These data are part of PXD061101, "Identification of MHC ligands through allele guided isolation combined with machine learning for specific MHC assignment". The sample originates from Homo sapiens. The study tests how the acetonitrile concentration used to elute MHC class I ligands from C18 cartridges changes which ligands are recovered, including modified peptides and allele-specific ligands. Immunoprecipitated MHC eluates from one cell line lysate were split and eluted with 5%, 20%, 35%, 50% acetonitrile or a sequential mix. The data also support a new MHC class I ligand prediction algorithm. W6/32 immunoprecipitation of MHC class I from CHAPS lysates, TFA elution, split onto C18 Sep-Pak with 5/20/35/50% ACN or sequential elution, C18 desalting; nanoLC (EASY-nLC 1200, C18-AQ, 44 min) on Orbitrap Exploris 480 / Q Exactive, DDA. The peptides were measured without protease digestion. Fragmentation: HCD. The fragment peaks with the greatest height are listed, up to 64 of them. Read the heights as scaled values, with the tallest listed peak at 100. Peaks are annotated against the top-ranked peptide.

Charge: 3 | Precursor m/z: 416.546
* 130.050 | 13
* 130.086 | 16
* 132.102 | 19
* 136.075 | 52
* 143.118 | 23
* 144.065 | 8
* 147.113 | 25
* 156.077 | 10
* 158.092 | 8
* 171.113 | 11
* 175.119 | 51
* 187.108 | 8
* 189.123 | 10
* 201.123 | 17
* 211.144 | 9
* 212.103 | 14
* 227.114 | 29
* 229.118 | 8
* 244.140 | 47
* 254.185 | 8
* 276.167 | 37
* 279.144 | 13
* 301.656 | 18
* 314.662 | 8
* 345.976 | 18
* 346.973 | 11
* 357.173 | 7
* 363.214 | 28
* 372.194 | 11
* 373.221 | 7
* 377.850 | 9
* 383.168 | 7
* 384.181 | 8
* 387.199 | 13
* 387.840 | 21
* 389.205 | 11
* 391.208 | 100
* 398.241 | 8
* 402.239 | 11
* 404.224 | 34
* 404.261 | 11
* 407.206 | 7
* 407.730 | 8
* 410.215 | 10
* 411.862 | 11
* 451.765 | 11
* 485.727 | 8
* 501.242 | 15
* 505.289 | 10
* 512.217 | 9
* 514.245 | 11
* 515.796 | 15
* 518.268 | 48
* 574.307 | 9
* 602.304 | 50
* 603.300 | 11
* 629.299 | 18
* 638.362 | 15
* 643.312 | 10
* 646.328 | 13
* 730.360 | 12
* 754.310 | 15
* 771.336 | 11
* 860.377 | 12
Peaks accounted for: 158.09 [y1-NH3]; 175.12 [y1]; 212.10 [internal PN]; 227.11 [b2-NH3]; 244.14 [b2]; 276.17 [y2]; 301.66 [b5(2+)]; 314.66 [y5-H2O(2+)]; 357.17 [b6-NH3(2+)]; 363.21 [a3]; 387.20 [y3-NH3]; 391.21 [b3]; 404.22 [y3]; 501.24 [y4-NH3]; 518.27 [y4]; 574.31 [a5]; 602.30 [b5]; 629.30 [y5-NH3]; 646.33 [y5]; 730.36 [b6]
Likeliest peptide: SRFPNQNQTR
Confidence: high, 99%
Mods: none; Formula: C51H82N20O17; Calculated mass: 1246.6167 Da; Taxon: Homo sapiens